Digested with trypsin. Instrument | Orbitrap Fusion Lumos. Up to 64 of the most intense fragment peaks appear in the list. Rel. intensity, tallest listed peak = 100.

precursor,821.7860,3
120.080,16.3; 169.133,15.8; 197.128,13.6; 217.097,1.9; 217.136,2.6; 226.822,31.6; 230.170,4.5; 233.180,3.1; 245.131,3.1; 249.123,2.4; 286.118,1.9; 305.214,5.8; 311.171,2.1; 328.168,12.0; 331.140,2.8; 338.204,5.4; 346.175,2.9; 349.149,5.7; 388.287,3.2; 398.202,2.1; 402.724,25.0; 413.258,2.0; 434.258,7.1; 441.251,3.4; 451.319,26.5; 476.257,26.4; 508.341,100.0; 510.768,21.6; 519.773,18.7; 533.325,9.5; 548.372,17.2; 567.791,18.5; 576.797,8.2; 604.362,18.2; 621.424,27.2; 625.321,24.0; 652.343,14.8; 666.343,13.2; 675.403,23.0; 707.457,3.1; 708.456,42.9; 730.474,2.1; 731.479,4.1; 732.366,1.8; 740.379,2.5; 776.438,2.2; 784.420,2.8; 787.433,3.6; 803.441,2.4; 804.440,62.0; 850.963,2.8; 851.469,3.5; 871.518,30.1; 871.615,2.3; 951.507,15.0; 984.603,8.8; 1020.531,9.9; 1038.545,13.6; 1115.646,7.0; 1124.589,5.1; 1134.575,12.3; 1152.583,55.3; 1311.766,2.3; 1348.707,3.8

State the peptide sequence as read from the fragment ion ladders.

For precursor m/z 821.7860 and charge 3+: neutral mass 2462.336 Da.

Take water plus a proton (19.018) as the start and read the y series from the C-terminus:
y1 451.319: +432.301 = K(+304.21)
y2 508.341: +57.022 = G
y3 621.424: +113.083 = L/I
y4 708.456: +87.032 = S
y5 871.518: +163.062 = Y
y6 984.603: +113.085 = L/I
y7 1115.646: +131.043 = M
y9 1311.766: +196.120 = a mass that would fit P + V
The last y ion falls 1151.58 short of MH+, which corresponds to a gap (residues unknown)

In the b series, reading runs from the N-terminus and begins at a proton (1.007):
b1 434.258: +433.251 = E with the terminal +304.21
b2 533.325: +99.067 = V
b3 604.362: +71.037 = A
b4 675.403: +71.041 = A
b5 804.440: +129.037 = E
b6 951.507: +147.067 = F
b7 1038.545: +87.038 = S
b8 1152.583: +114.038 = N
b10 1348.707: +196.124 = a mass that would fit P + V

Sequence with mass gaps: [TMTpro]-EVAAEFSN[196.124 Da]MLYSLGK[TMTpro]. L stands for leucine or isoleucine, which have the same mass.

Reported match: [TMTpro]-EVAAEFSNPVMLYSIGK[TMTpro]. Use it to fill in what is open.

- PV: calculated 196.121, observed 196.124
Calculated mass 2462.338 Da; observed 2462.336 Da.

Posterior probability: 99%
Fragment assignments:
508.34  y2
804.44  b5
1152.58  b8
708.46  y4
871.52  y5
621.42  y3
451.32  y1
675.40  b4
604.36  b3
120.08  F immonium
169.13  PV-CO internal
951.51  b6
197.13  PV internal
1038.55  b7
1134.58  b8-H2O
328.17  PVM internal
1020.53  b7-H2O
533.33  b2
984.60  y6
434.26  b1
1115.65  y7
305.21  whole tag
349.15  FSN internal
1124.59  a8
1348.71  b10
441.25  PVML internal
245.13  ML internal
331.14  FSN-H2O internal
217.14  ML-CO internal
1311.77  y9
311.17  NPV internal
398.20  SNPV internal